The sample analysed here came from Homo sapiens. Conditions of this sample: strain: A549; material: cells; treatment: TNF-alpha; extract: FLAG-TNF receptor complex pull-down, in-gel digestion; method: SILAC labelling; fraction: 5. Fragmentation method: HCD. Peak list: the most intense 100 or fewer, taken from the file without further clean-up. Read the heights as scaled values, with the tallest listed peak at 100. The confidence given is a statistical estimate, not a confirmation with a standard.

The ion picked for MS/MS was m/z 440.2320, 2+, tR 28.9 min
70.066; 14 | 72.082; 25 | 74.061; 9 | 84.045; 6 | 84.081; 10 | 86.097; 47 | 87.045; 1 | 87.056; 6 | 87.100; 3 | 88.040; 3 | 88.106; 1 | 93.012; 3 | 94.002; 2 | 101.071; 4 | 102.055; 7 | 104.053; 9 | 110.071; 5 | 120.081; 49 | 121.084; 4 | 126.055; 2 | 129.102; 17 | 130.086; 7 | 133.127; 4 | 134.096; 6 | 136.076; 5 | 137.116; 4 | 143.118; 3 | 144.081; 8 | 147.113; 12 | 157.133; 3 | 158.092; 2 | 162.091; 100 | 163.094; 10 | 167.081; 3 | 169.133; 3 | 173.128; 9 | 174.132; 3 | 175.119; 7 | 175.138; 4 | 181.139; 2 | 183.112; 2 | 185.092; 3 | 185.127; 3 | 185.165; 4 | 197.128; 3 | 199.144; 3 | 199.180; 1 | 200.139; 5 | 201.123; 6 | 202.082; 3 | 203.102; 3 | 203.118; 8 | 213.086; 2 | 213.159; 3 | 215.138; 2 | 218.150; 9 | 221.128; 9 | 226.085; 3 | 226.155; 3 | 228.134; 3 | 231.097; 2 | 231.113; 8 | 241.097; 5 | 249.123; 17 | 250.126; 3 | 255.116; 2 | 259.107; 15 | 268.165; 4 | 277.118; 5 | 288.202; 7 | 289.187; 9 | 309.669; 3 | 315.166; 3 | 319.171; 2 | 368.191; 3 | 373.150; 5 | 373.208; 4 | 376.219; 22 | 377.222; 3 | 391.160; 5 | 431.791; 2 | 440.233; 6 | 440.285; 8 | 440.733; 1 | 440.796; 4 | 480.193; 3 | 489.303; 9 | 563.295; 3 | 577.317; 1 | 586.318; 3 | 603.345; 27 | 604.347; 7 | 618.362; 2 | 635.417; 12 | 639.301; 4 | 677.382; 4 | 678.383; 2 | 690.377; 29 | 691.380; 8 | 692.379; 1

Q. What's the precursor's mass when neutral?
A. Taking the proton mass 1.00728 off the m/z and then multiplying by 2 gives 878.449 Da.

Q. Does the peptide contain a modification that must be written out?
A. Yes, it has acetylation on the N-terminus.

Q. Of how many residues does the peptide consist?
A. Residues: 8.

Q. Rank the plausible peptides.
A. (ac)-FSNISAAK
Posterior probability: 99%
Competing matches: none in contention

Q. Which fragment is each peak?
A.
84.081	imm(K-NH3)
86.097	imm(L/I)
87.056	imm(N)
87.100	imm(L/I) 13C
120.081	imm(F)
121.084	imm(F) 13C
129.102	y1-H2O
130.086	y1-NH3
147.113	y1
162.091	a1
163.094	a1 13C
200.139	y2-H2O
201.123	y2-NH3
202.082	int(SN)
218.150	y2
228.134	int(NI)
249.123	a2
250.126	a2 13C
259.107	b2-H2O
277.118	b2
289.187	y3
315.166	int(SNI)
373.150	b3-H2O
376.219	y4
377.222	y4 13C
391.160	b3
440.233	prec++
440.733	prec++ 13C
489.303	y5
586.318	y6-NH3
603.345	y6
604.347	y6 13C
690.377	y7
691.380	y7 13C
692.379	y7 13C2

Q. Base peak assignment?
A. m/z 162.091 is labelled a1, which refers to the first residue (F), charge 1+, minus CO.